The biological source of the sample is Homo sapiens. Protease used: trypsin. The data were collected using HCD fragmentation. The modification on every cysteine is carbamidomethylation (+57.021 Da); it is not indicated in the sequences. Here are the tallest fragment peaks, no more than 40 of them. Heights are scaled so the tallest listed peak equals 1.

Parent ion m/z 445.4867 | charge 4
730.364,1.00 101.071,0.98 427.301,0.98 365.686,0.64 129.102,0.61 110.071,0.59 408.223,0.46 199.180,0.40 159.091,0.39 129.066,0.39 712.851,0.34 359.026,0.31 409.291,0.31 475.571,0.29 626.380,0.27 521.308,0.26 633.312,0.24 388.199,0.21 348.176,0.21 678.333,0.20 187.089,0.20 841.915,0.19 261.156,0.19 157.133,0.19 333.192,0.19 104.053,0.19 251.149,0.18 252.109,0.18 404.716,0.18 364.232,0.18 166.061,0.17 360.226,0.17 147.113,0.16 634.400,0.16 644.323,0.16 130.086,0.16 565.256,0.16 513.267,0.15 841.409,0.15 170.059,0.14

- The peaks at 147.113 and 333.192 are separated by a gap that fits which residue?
  Between the peaks lies a gap of 186.079, matching tryptophan (W), for which the residue mass is 186.079.

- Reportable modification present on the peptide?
  No.

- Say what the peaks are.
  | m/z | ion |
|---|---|
| 147.113 | y1+ +K |
| 333.192 | y2+ +W |
| 633.312 | y5+ +GGW |
| 730.364 | y6+ +P |
| 365.686 | y6++ |
| 644.323 | y11++ |
| 712.851 | y12++ +H |
| 475.571 | y12+++ |
| 513.267 | y13+++ +I |
| 129.066 | b2+ +GA |
| 129.102 | y1-H2O+ |
| 130.086 | y1-NH3+ |
| 101.071 | a2+ |
| 251.149 | internal IH |
| 252.109 | internal HN |
| 364.232 | internal LIH |
| 110.071 | imm H |
| 159.091 | imm W |

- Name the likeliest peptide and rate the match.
  1. GALIHNVSKEPGGWWK (99%)